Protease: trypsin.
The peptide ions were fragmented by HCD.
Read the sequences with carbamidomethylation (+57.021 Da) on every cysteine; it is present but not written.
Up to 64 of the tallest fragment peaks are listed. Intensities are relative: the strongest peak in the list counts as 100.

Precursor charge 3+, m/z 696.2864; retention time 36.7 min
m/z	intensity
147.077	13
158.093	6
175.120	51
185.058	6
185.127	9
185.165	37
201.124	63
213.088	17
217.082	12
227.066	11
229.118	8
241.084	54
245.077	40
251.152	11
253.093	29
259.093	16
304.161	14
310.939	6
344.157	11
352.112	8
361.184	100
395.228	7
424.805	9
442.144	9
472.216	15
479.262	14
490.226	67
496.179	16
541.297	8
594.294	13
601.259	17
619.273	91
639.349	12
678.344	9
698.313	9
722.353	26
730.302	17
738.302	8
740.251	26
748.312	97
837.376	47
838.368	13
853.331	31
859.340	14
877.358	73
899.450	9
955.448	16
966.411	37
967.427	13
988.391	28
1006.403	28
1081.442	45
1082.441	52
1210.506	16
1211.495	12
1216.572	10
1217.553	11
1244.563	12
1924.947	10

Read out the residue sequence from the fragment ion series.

The neutral mass is 2085.837 Da for the 3+ precursor at m/z 696.2864.

The y series goes from the C-terminus, and its starting value is water plus a proton (19.018):
y1 175.120: +156.102 = R
y2 304.161: +129.041 = tentatively E
y3 361.184: +57.023 = G
y4 490.226: +129.042 = E
y5 619.273: +129.047 = E
y6 748.312: +129.039 = E
y7 877.358: +129.046 = E
y8 1006.403: +129.045 = E
Remainder from the last y ion to MH+: 1080.44 = unidentified residues

b series | from N-terminus | start H+ (1.007):
b2 229.118: +228.111 = a gap consistent with D + L/I, or E + V, or M + P
b4 479.262: +250.144 = a gap consistent with H + L/I
b5 594.294: +115.032 = D
b6 722.353: +128.059 = Q
b7 837.376: +115.023 = D
b8 966.411: +129.035 = E
b9 1081.442: +115.031 = D

Putting the steps together: (228.111 Da)(250.144 Da)DQDEDEEEEEG(129.041 Da)R. This is not a full sequence.

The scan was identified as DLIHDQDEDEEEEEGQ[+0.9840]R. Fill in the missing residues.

Gap 228.111 -> DL (228.111)
Gap 250.144 -> IH (250.143)
Gap 129.041 -> Q[+0.9840] (129.043)
Total: 2085.825 Da calculated, 2085.837 Da from the precursor.

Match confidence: very high
Fragment matches:
y1	175.120
y2	304.161
y3	361.184
y4	490.226
y5	619.273
y6	748.312
y7	877.358
y8	1006.403
b2	229.118
b4	479.262
b5	594.294
b6	722.353
b7	837.376
b8	966.411
b9	1081.442
b10	1210.506
y1-NH3	158.093
y3-NH3	344.157
y4-H2O	472.216
y5-H2O	601.259
y6-H2O	730.302
y7-H2O	859.340
y8-H2O	988.391
a2	201.124
internal-DE-CO	217.082
internal-DE-H2O	227.066
internal-EE-H2O	241.084
internal-DE	245.077
internal-IH	251.152
internal-HD	253.093
internal-EE	259.093
internal-HDQD	496.179
b9 isotope	1082.441